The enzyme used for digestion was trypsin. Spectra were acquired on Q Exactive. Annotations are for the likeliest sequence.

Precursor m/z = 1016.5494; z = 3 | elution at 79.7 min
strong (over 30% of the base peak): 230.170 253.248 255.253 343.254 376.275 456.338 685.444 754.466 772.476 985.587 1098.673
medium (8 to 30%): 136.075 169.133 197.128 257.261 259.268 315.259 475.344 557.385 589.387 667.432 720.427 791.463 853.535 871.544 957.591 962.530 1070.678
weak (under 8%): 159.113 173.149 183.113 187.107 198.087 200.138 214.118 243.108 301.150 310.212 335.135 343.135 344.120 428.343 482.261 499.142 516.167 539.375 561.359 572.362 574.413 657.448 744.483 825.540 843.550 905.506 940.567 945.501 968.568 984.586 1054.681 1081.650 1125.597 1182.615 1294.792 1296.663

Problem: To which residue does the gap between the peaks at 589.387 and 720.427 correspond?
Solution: The distance between the peaks is 131.040, which fits the residue mass of methionine (M), 131.040.

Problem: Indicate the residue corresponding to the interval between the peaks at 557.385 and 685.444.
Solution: Taking the difference yields 128.059, in agreement with glutamine (Q), residue mass 128.059.

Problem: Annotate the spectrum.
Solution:
* 376.275 = y1 +K[+229.1629]
* 475.344 = y2 +V
* 589.387 = y3 +N
* 720.427 = y4 +M
* 791.463 = y5 +A
* 905.506 = y6 +N
* 962.530 = y7 +G
* 1125.597 = y8 +Y
* 1182.615 = y9 +G
* 1296.663 = y10 +N
* 343.254 = b1 +[+229.1629]-L
* 456.338 = b2 +I
* 557.385 = b3 +T
* 685.444 = b4 +Q
* 772.476 = b5 +S
* 871.544 = b6 +V
* 985.587 = b7 +N
* 1098.673 = b8 +I
* 1294.792 = b10 +PV
* 572.362 = y3-NH3
* 945.501 = y7-NH3
* 539.375 = b3-H2O
* 667.432 = b4-H2O
* 754.466 = b5-H2O
* 853.535 = b6-H2O
* 968.568 = b7-NH3
* 1081.650 = b8-NH3
* 315.259 = a1
* 428.343 = a2
* 657.448 = a4
* 744.483 = a5
* 843.550 = a6
* 957.591 = a7
* 1070.678 = a8
* 159.113 = int SV-CO
* 169.133 = int PV-CO
* 187.107 = int SV
* 197.128 = int PV
* 214.118 = int VN
* 243.108 = int GNA
* 301.150 = int SVN
* 310.212 = int IPV
* 335.135 = int NGY
* 344.120 = int GDNG
* 482.261 = int PVIGD
* 136.075 = Imm-Y
* 230.170 = whole tag

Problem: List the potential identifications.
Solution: [+229.1629]-LITQSVNIPVIGDGDNGYGNAMNVK[+229.1629] (very strong)

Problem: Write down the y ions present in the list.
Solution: y1, y2, y3, y4, y5, y6, y7, y8, y9 and y10.

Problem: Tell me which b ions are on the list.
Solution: b1, b2, b3, b4, b5, b6, b7, b8 and b10.

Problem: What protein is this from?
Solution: Isocitrate lyase (KIW84_036285, A0A9D4Y472, Pisum sativum), residues 80 to 104.